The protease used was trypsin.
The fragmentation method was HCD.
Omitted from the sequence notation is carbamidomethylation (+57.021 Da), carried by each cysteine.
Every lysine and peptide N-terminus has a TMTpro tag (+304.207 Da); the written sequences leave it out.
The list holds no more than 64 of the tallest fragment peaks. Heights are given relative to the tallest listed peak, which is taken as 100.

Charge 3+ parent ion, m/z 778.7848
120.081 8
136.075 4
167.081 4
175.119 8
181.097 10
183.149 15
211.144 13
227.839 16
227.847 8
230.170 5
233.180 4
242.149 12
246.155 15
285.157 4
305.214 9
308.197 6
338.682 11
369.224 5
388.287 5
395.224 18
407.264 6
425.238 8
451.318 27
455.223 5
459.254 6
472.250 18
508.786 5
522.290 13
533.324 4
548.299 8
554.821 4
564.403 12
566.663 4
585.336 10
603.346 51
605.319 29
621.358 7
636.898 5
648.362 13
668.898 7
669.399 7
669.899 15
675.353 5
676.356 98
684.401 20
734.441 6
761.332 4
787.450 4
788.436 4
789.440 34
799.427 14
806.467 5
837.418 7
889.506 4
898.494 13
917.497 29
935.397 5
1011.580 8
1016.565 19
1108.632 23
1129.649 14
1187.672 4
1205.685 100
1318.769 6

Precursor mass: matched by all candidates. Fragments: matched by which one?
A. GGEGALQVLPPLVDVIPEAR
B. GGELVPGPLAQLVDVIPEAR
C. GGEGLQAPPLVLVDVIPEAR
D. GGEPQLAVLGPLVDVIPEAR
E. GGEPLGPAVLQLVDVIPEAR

It's A: GGEGALQVLPPLVDVIPEAR. Totals of matched b and y ions: 20 for A, 9 for B, 11 for C, 11 for D and 9 for E.

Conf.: 99%
Marked peaks: y1 (175.119) | y2 (246.155) | y4 (472.250) | y5 (585.336) | y6 (684.401) | y7 (799.427) | y8 (898.494) | y9 (1011.580) | y10 (1108.632) | y10²⁺ (554.821) | y11 (1205.685) | y11²⁺ (603.346) | y12 (1318.769) | b3 (548.299) | b4 (605.319) | b5 (676.356) | b6 (789.440) | b7 (917.497) | b8 (1016.565) | b9 (1129.649) | y4-NH3 (455.223) | y11-H2O (1187.672) | a5 (648.362) | a7 (889.506) | internal-LP-CO (183.149) | internal-LP (211.144) | internal-LQ (242.149) | internal-LPP (308.197) | internal-VLPP (407.264) | internal-PLVD (425.238) | internal-PPLVD (522.290) | internal-PPLVDV (621.358) | intact tag (305.214)